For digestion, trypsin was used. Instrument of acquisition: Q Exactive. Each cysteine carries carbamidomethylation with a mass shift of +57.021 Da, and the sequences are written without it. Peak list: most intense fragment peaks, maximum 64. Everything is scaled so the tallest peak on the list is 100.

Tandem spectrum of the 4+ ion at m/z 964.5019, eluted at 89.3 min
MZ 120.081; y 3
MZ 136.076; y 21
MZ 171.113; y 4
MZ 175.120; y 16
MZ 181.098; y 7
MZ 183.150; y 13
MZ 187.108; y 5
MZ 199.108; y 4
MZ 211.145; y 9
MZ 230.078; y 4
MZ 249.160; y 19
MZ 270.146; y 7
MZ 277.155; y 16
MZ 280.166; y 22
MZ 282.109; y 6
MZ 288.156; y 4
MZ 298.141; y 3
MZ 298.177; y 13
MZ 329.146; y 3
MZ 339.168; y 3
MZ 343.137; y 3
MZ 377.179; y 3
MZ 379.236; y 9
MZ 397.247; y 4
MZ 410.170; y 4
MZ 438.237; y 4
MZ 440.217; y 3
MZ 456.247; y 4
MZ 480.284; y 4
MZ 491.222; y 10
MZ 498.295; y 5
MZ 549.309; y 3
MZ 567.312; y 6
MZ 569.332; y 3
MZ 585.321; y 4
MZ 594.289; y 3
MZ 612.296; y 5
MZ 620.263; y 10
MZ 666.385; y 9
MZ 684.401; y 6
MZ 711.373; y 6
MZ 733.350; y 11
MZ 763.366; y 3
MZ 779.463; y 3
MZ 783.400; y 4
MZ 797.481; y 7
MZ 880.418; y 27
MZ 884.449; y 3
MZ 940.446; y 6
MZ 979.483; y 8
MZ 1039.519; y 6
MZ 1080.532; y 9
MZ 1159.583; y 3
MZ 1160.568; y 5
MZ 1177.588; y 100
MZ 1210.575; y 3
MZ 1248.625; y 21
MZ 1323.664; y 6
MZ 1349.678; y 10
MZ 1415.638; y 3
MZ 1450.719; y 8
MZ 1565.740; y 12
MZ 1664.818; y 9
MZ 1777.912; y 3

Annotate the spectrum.
ion	m/z
y1 +R	175.120
y3 +SD	377.179
y4 +N	491.222
y5 +E	620.263
y6 +I	733.350
y7 +F	880.418
y8 +V	979.483
y9 +T	1080.532
y10 +P	1177.588
y11 +A	1248.625
y12 +T	1349.678
y13 +T	1450.719
y14 +D	1565.740
y15 +V	1664.818
y16 +I	1777.912
b2 +IY	277.155
b3 +Y	440.217
b5 +TA	612.296
b6 +V	711.373
b8 +DN	940.446
b9 +V	1039.519
b11 +GN	1210.575
b12 +L	1323.664
y10-H2O	1159.583
y10-NH3	1160.568
b5-H2O	594.289
a2	249.160
int. AV	171.113
int. PT-H2O	181.098
int. PI-CO	183.150
int. SV	187.108
int. PT	199.108
int. PI	211.145
int. DN	230.078
int. TAP	270.146
int. PIS-H2O	280.166
int. SVT	288.156
int. PIS	298.177
int. VDN	329.146
int. PISV	397.247
int. PISVT	498.295
int. PISVTS	585.321
immonium F	120.081
immonium Y	136.076

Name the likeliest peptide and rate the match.
IYYTAVDNVGNLAPISVTSVIVDTTAPTVFIENSDR
Chance of being right: 0.99
Runners-up: none close

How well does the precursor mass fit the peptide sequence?
The calculated m/z equals 964.4979; accordingly, the error equals +4.1 ppm.

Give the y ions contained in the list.
y1, y3, y4, y5, y6, y7, y8, y9, y10, y11, y12, y13, y14, y15 and y16.

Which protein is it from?
Cadherin domain-containing protein (HMPREF9195_00103, A0AA87THL0, Treponema medium), residues 190 to 225.

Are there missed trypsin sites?
No, none.